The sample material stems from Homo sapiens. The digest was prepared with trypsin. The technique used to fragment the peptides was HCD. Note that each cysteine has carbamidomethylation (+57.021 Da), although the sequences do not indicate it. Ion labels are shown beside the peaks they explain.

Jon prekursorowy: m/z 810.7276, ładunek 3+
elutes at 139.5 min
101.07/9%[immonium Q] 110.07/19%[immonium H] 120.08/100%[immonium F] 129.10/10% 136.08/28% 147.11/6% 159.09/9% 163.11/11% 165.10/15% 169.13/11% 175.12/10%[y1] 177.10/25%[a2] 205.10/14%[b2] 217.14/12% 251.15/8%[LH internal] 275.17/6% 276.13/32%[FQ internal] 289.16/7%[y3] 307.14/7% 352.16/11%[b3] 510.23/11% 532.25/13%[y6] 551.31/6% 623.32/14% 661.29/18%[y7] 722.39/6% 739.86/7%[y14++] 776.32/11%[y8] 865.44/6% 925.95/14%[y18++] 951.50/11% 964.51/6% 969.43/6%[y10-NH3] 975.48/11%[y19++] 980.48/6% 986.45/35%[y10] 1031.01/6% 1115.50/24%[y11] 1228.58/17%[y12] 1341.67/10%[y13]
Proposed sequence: GFFQVGSDLHLIEPLDEGGEGGR selected as M+1
Estimated confidence: 0.85
Alternative assignments: something else (prob. 0.15)
Modifications: none
Elemental formula: C107H161N29O36
Calculated monoisotopic mass: 2428.1659 Da
Intensity explained: 68%
Species: Homo sapiens
Neutral mass: 2429.161 Da (M+1 peak)